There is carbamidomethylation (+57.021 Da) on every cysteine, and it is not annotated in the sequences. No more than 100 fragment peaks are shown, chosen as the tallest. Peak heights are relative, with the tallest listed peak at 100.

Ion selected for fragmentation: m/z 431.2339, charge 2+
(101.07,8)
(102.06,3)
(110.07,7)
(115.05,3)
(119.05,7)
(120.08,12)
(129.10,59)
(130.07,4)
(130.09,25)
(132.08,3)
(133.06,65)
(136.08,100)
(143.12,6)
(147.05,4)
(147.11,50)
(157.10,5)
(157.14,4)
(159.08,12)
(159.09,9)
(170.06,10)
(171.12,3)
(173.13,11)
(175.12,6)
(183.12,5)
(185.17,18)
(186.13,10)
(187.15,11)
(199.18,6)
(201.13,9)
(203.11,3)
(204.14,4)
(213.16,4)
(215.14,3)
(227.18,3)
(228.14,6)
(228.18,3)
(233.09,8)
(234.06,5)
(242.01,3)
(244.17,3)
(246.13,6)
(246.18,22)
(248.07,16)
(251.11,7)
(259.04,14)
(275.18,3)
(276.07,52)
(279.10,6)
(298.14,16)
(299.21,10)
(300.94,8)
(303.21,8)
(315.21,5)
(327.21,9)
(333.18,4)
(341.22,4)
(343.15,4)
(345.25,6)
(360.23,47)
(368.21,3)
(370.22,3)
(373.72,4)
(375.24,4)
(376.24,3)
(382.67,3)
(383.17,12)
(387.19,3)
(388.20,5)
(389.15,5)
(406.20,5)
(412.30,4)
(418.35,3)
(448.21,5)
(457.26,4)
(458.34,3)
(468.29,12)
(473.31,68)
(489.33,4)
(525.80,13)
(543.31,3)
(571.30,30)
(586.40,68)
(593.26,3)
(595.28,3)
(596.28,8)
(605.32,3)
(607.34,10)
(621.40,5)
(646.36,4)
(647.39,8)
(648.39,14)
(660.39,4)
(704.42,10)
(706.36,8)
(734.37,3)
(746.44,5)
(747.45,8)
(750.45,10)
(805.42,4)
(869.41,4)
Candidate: DCIIGGVK (secure, 99%)
Chemical formula: C36H64N10O12S | Error: +12.4 ppm | Share of listed intensity explained: 39% | Measured neutral mass: 860.453 Da | Stretches of unproven order: none
What each peak is: 147.11 is y1; 246.18 is y2; 303.21 is y3; 360.23 is y4; 473.31 is y5; 586.40 is y6; 373.72 is y7^2+; 276.07 is b2; 389.15 is b3; 129.10 is y1-H2O; 130.09 is y1-NH3; 228.18 is y2-H2O; 248.07 is a2; 228.14 is internal IGG; 327.21 is internal IGGV; 341.22 is internal IIGG

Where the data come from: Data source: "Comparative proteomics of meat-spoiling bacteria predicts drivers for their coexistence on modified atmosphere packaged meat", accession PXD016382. Experimental condition: material: bacterial cells; medium: meat simulation medium; time: exponential growth phase. Proteolytic enzyme: trypsin. Spectra were recorded on Q Exactive HF-X using HCD fragmentation.